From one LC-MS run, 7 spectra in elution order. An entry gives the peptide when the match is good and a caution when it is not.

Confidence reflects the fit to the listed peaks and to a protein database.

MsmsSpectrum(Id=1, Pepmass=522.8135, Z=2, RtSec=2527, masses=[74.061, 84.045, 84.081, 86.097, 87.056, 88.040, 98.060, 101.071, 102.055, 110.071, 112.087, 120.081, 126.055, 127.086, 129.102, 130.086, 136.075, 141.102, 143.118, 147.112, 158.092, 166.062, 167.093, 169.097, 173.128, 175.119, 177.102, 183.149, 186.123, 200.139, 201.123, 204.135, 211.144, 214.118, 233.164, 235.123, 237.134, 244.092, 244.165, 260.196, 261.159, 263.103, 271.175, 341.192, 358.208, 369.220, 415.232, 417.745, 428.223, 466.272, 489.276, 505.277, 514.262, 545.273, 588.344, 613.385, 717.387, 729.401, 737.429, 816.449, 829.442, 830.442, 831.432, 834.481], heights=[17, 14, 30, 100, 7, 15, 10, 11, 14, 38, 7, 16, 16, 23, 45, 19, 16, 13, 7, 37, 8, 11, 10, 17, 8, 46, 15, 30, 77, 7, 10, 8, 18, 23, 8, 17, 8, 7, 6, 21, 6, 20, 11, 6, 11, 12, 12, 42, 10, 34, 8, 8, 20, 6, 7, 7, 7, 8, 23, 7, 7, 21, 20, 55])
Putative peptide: IPPPLVH[Carbamidomethyl]SK [likely]
Assigned peaks: [(86.097, "immonium L/I"), (834.481, "y7"), (129.102, "y1-H2O"), (417.745, "y7++"), (110.071, "immonium H"), (147.112, "y1"), (466.272, "y8++"), (183.149, "a2"), (84.081, "immonium K-NH3"), (737.429, "y6"), (130.086, "y1-NH3"), (211.144, "b2"), (369.220, "y6++"), (428.223, "y3")]

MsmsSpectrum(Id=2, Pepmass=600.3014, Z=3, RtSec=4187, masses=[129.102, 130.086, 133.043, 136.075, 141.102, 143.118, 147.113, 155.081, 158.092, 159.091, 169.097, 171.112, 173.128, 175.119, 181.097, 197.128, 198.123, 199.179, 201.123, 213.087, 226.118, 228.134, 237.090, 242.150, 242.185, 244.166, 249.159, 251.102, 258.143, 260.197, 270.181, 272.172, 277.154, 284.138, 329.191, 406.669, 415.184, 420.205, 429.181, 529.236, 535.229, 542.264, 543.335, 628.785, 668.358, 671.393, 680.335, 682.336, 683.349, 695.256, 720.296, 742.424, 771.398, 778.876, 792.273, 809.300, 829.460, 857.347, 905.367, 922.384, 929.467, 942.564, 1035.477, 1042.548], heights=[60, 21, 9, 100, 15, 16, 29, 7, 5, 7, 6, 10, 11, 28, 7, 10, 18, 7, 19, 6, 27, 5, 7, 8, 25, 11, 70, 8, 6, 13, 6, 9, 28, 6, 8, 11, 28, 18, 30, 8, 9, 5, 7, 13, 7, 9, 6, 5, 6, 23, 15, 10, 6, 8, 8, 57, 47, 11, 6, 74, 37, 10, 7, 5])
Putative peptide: [Carbamidomethyl]-GKC[Carbamidomethyl]TTDHISAAGPWLK [toss-up]; alternatively GK[Carbamidomethyl]C[Carbamidomethyl]TTDHISAAGPWLK [long shot]
The site of the modification is ambiguous.
Assigned peaks for the first candidate: [(129.102, "y1-H2O"), (829.460, "y8"), (429.181, "b7++"), (147.113, "y1"), (226.118, "b2-NH3"), (242.185, "y2-H2O"), (130.086, "y1-NH3"), (720.296, "b6"), (260.197, "y2"), (628.785, "b12++"), (857.347, "b7"), (742.424, "y7"), (671.393, "y6"), (272.172, "y4++"), (133.043, "immonium C(cam)"), (529.236, "b9++"), (778.876, "y14++"), (159.091, "immonium W"), (543.335, "y4")]

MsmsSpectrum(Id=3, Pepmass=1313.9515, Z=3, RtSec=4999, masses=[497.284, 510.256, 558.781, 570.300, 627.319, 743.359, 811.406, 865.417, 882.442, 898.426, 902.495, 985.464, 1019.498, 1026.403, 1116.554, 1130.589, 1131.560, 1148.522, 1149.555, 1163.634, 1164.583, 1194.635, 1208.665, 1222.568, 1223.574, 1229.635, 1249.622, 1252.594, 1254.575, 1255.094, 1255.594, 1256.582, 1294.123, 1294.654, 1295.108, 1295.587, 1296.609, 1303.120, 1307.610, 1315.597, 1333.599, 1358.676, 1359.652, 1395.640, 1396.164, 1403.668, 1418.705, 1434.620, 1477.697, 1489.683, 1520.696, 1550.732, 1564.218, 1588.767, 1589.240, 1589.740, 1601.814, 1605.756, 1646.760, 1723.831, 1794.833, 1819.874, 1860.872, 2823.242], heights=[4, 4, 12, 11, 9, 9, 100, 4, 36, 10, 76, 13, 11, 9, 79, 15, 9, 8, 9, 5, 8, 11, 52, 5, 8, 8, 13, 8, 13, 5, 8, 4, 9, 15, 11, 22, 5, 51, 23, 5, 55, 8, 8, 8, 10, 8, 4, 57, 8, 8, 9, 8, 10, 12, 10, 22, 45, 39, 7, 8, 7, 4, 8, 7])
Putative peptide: SPSTSSTIHSYGQPPTTANYGSQTEELPHAPSGPPGSGR picked at isotope +2 [very likely]
Mods: none
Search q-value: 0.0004
Source protein: Protein bassoon (Bsn, O88737)
Location: 1414-1452
Stretches of unproven order: S1-I8, G12-Q13, P15-T17, A18-Y20, G21-Q23, T24-E25, P31-S32, P34-R39
Assigned peaks: [(811.406, "y9"), (1116.554, "y12"), (1333.599, "b13"), (1303.120, "y26++"), (882.442, "y10"), (1307.610, "prec-NH3+++"), (1589.740, "y31++ isotope"), (1254.575, "y25++"), (985.464, "b10"), (558.781, "y12++"), (1588.767, "y16"), (570.300, "y6"), (1019.498, "y11"), (1564.218, "b30++"), (898.426, "b9"), (1589.240, "y31++"), (1294.123, "y26-H2O++"), (1520.696, "y30++"), (627.319, "y7"), (743.359, "b8-H2O"), (1860.872, "y19"), (1229.635, "y13"), (1358.676, "y14"), (1395.640, "y28++"), (1148.522, "b11"), (1315.597, "b13-H2O"), (510.256, "y11++"), (865.417, "b17++")]

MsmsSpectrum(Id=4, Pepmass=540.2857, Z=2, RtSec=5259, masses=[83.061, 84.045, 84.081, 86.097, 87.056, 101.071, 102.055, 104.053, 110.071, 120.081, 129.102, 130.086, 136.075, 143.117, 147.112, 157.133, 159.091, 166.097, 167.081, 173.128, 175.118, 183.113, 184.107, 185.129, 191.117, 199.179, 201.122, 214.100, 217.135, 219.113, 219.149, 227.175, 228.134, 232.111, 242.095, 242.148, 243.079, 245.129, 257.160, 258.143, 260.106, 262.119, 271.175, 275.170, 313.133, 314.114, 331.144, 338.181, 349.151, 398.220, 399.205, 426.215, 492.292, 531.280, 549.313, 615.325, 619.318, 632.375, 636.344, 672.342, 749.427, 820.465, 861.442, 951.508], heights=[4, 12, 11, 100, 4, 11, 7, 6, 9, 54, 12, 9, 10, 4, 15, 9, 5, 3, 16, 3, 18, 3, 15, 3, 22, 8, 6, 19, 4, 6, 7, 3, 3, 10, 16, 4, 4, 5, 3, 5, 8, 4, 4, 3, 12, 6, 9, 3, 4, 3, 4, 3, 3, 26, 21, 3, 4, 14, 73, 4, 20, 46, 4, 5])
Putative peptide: QMAISGGFIR [near certain]
Mods: none
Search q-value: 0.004
Source protein: Synaptosomal-associated protein 25 (Snap25, P60879)
Location: 126-135
Stretches of unproven order: G7-I9
Assigned peaks: [(86.097, "immonium L/I"), (636.344, "y6"), (120.081, "immonium F"), (820.465, "y8"), (531.280, "prec-H2O++"), (549.313, "y5"), (749.427, "y7"), (175.118, "y1"), (242.095, "b2-H2O"), (313.133, "b3-H2O"), (84.045, "immonium Q-NH3"), (101.071, "a1"), (232.111, "a2"), (331.144, "b3"), (157.133, "internal-AI-CO"), (260.106, "b2"), (201.122, "internal-IS"), (314.114, "b3-NH3"), (104.053, "immonium M"), (258.143, "internal-ISG"), (951.508, "y9"), (271.175, "y2-NH3"), (243.079, "b2-NH3"), (349.151, "internal-SGGF"), (262.119, "internal-GGF"), (619.318, "y6-NH3"), (492.292, "y4"), (173.128, "internal-IS-CO"), (183.113, "internal-IS-H2O"), (426.215, "b4-H2O"), (185.129, "internal-AI")]

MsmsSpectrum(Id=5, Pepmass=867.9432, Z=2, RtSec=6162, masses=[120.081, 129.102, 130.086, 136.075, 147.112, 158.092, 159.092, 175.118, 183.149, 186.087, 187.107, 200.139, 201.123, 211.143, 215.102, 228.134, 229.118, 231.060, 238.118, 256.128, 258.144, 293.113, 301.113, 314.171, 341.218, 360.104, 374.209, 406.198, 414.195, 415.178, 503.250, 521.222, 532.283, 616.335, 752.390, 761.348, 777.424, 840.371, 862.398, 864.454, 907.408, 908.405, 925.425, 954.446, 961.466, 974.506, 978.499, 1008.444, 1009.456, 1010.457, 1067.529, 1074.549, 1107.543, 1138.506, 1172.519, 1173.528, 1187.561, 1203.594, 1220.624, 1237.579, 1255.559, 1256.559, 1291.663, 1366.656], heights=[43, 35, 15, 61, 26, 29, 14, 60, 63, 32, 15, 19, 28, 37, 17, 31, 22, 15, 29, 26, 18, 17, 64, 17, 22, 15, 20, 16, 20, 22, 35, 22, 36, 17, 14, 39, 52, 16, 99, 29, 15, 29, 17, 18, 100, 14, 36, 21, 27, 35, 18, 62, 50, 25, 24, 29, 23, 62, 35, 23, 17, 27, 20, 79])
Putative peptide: ASPIYELVTNN[Deamidated]QTQR [likely]
Assigned peaks: [(961.466, "y8"), (862.398, "y7"), (1366.656, "y11"), (1203.594, "b11"), (1074.549, "y9"), (136.075, "immonium Y"), (175.118, "y1"), (761.348, "y6"), (503.250, "internal-PIYE"), (228.134, "a3"), (238.118, "b3-H2O"), (158.092, "y1-NH3"), (256.128, "b3"), (374.209, "internal-PIY"), (616.335, "internal-PIYEL"), (406.198, "internal-IYE")]

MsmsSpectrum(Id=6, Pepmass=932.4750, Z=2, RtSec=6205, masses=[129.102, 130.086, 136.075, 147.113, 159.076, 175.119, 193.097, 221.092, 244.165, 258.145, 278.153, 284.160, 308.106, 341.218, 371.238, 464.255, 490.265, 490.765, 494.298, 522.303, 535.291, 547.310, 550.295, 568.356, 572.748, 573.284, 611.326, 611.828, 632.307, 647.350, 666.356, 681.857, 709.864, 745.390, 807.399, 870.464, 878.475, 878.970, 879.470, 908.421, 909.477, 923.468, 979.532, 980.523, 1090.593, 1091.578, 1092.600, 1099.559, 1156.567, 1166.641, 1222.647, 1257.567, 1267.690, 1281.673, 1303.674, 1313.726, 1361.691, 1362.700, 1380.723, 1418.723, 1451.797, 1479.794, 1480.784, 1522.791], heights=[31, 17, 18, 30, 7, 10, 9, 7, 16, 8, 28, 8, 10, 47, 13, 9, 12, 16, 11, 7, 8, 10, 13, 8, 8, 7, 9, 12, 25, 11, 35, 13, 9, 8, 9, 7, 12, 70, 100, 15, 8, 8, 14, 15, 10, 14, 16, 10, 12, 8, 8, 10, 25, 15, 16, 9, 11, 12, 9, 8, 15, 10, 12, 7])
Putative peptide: SAVTSHDSSTNGLISFIK [very likely]
Mods: none
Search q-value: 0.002
Source protein: Glucose-6-phosphate isomerase (Gpi, P06745)
Location: 533-550
Stretches of unproven order: S1-A2, T4-S5, S8-G12, S15-I17
Assigned peaks: [(129.102, "y1-H2O"), (147.113, "y1"), (130.086, "y1-NH3"), (1281.673, "y12"), (494.298, "y4"), (1257.567, "b13"), (709.864, "y13++"), (572.748, "b12++"), (923.468, "prec-H2O++"), (258.145, "b3"), (1418.723, "y13"), (1166.641, "y11"), (159.076, "b2")]

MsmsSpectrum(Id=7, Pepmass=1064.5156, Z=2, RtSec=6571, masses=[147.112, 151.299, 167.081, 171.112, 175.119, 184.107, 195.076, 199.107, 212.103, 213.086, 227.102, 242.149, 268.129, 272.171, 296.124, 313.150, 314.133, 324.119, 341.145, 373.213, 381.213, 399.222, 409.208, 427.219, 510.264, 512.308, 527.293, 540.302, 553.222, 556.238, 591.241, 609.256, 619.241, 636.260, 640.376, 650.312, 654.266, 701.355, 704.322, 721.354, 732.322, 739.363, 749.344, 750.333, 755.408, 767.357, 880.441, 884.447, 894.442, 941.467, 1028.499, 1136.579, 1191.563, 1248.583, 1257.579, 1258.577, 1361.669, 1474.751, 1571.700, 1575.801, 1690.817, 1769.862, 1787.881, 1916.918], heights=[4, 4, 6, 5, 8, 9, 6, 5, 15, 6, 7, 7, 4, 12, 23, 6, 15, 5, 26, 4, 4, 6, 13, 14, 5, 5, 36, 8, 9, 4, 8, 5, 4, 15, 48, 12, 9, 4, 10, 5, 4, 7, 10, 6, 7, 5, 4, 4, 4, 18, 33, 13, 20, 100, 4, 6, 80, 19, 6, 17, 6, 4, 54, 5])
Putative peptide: [Carbamidomethyl]-GPEPDTIIGYSGEDLPSAPR [toss-up]
Assigned peaks: [(1248.583, "y12"), (1361.669, "y13"), (1787.881, "y17"), (640.376, "y6"), (527.293, "y5"), (1028.499, "y10"), (341.145, "b3"), (296.124, "internal-PDT-H2O"), (1191.563, "y11"), (1474.751, "y14"), (941.467, "y9"), (1575.801, "y15"), (314.133, "internal-PDT"), (212.103, "b2"), (636.260, "b6-H2O"), (427.219, "internal-PDTI"), (272.171, "y2"), (749.344, "b7-H2O"), (553.222, "b5"), (654.266, "b6"), (184.107, "a2"), (540.302, "internal-PDTII"), (175.119, "y1"), (755.408, "y7"), (227.102, "internal-PE"), (739.363, "a7"), (1690.817, "y16"), (213.086, "internal-PD"), (313.150, "a3"), (767.357, "b7"), (1916.918, "y18"), (510.264, "y5-NH3"), (199.107, "internal-PE-CO"), (171.112, "internal-IG"), (880.441, "b8"), (884.447, "y8"), (894.442, "y17++"), (1769.862, "y17-H2O")]

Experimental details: The sample originates from Mus musculus. Experimental condition: genotype: wild type. enzyme=trypsin. MS instrument: Q Exactive Plus | fragmentation: HCD.